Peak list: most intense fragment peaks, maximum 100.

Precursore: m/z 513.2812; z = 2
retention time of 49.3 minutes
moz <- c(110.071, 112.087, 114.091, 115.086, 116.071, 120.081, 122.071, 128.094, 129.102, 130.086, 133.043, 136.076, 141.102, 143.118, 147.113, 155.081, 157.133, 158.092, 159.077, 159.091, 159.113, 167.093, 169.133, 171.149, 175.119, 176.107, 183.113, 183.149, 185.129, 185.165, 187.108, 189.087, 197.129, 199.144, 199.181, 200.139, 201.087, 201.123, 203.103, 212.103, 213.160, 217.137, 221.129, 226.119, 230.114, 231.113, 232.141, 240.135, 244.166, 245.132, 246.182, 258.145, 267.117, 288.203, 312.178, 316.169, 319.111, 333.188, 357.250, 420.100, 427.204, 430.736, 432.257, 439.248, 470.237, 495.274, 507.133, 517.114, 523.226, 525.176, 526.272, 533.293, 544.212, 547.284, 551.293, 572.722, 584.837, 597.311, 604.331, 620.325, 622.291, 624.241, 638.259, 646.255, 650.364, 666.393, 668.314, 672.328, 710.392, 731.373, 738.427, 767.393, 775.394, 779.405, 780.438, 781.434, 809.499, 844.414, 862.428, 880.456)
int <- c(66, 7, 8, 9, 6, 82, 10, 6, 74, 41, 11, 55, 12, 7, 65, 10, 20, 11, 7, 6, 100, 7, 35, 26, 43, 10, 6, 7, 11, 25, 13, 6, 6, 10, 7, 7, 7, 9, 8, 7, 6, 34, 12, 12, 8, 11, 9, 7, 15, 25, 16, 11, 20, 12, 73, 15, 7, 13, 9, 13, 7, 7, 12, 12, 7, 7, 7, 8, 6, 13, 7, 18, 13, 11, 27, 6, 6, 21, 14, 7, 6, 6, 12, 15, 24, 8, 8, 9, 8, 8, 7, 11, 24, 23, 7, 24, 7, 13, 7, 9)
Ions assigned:
110.071,imm H
112.087,imm R-NH3
158.092,y1-NH3
175.119,y1
217.137,a2
245.132,b2
312.178,y2
316.169,b3
427.204,y3
526.272,y4
597.311,y5
710.392,y6
781.434,y7
Putative peptide: LMAIAVN(deam)HR [very high, 99%]
Formula: C44H76N14O12S
Organism: Dehalobacter restrictus
Measured neutral mass: 1024.548 Da
Residues whose order the peaks leave open: L1-M2

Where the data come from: Sample source (organism): Dehalobacter restrictus. Proteins were proteolysed with trypsin. Data were collected with HCD fragmentation on Orbitrap Exploris 480.